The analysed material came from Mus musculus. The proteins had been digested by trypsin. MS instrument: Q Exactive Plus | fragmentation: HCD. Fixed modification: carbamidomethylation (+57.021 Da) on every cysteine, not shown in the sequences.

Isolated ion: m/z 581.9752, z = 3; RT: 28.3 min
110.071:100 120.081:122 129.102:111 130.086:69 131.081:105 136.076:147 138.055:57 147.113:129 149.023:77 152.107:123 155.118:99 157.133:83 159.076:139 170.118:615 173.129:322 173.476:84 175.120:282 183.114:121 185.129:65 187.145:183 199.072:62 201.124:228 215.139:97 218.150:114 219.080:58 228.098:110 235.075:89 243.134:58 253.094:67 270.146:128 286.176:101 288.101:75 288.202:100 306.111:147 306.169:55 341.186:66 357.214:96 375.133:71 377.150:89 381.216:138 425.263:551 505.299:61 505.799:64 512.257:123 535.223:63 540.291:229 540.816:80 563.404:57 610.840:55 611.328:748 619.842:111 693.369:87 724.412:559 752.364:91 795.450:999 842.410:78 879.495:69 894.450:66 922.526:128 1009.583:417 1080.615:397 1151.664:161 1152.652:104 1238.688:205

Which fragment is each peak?
y1 +R 175.120
y2 +I 288.202
y3 +H 425.263
y4 +D 540.291
y5 +A 611.328
y5^2+ 306.169
y6 +I 724.412
y7 +A 795.450
y8 +K(hib) 1009.583
y8^2+ 505.299
y9 +A 1080.615
y9^2+ 540.816
y10 +A 1151.664
y11 +S 1238.688
y11^2+ 619.842
y12^2+ +M(ox) 693.369
b2 +LS 201.124
y11-H2O^2+ 610.840
b2-H2O 183.114
b3-H2O 270.146
b4-H2O 341.186
a2 173.129
int(SA-CO) 131.081
int(AI-CO) 157.133
int(SA) 159.076
int(AI) 185.129
int(AM(ox)) 219.080
int(M(ox)S) 235.075
int(DH) 253.094
int(AK(hib)) 286.176
int(SAM(ox)-H2O) 288.101
int(SAM(ox)) 306.111
int(AAK(hib)) 357.214
int(AM(ox)SA) 377.150
H immonium 110.071
y8^2+ M+1 505.799

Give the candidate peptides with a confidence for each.
* LSSAM(ox)SAAK(hib)AIADHIR - 90%